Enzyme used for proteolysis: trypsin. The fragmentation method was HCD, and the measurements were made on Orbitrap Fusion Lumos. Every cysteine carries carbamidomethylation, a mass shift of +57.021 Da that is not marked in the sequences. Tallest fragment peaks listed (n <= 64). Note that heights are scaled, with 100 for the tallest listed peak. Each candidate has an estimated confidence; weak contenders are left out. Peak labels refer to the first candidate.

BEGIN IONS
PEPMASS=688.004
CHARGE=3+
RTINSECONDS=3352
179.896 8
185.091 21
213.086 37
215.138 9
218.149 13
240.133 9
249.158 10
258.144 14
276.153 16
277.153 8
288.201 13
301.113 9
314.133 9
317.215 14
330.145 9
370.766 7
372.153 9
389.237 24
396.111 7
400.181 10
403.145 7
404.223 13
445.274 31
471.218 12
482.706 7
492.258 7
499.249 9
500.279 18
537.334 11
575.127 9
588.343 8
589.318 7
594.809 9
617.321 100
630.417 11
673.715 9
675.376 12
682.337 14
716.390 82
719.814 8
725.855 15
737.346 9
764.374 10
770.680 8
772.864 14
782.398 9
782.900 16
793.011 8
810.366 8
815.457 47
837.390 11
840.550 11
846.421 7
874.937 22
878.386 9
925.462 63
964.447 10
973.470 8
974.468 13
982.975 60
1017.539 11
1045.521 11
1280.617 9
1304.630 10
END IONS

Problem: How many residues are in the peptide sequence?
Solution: 18 residues in total.

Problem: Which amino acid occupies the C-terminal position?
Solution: Lysine (K)

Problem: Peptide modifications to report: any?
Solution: None to report.

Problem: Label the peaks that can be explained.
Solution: 185.09 a2; 213.09 b2; 258.14 y2-H2O; 276.15 y2; 314.13 b3; 389.24 y3; 589.32 y5; 594.81 y10++; 725.86 y12++; 737.35 b13++; 772.86 b14++; 782.40 y13++; 782.90 y13++ M+1; 837.39 b15++; 846.42 y14++; 874.94 y15++; 925.46 y16++; 974.47 y17-NH3++; 982.98 y17++

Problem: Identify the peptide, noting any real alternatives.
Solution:
  PDTGQLFDRESLNAELEK - 0.99

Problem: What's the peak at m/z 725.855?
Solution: The peak at m/z 725.855 belongs to y12++, i.e. the last 12 residues (FDRESLNAELEK), charge 2+.

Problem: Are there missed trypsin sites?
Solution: 1 (after R9).

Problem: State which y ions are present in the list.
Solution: y2, y3, y5, y10, y12, y13, y14, y15, y16 and y17.